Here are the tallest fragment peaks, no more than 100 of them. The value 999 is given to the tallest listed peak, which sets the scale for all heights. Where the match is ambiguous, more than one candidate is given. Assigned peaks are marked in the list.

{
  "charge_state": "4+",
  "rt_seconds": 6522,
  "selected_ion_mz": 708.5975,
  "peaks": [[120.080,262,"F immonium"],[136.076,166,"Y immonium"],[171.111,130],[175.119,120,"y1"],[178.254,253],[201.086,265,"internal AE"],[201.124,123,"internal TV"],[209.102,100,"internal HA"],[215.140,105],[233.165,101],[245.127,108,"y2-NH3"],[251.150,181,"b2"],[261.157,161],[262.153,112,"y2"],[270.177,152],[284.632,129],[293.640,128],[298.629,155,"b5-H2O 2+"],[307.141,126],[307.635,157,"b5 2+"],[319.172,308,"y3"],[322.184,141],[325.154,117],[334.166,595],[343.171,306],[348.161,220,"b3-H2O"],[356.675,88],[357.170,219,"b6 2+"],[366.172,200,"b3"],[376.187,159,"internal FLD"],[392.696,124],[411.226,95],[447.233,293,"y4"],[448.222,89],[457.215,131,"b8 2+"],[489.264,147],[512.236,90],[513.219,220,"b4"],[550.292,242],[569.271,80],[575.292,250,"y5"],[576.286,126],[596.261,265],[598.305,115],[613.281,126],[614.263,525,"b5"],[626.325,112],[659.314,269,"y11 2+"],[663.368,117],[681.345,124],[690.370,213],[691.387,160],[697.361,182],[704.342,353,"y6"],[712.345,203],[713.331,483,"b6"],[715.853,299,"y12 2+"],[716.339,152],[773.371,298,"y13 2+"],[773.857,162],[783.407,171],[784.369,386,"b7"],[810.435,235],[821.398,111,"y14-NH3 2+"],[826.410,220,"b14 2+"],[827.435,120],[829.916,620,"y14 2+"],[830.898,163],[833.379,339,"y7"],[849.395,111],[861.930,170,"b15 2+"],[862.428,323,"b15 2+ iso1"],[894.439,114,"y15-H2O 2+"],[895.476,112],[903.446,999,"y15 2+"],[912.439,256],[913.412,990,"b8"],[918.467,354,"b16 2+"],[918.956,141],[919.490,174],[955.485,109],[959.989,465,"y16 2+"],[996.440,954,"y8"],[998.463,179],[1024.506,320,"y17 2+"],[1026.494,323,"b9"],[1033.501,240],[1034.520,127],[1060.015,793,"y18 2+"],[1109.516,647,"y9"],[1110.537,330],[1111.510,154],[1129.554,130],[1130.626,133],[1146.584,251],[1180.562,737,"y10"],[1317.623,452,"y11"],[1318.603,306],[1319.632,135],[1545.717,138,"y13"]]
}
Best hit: HLN[Deamidated]M[Oxidation]TVAELFLDIHAIYEEQQGSR
Estimated confidence: 98%
Mass error: +0.5 ppm
Cleavages seen: 22 of 23
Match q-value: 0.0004
Precursor neutral mass: 2830.361 Da
Stretches of unproven order: H1-L2

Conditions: Sample details: organism: Saccharomyces cerevisiae. Peptides were generated by digestion with trypsin. Fragmented by HCD.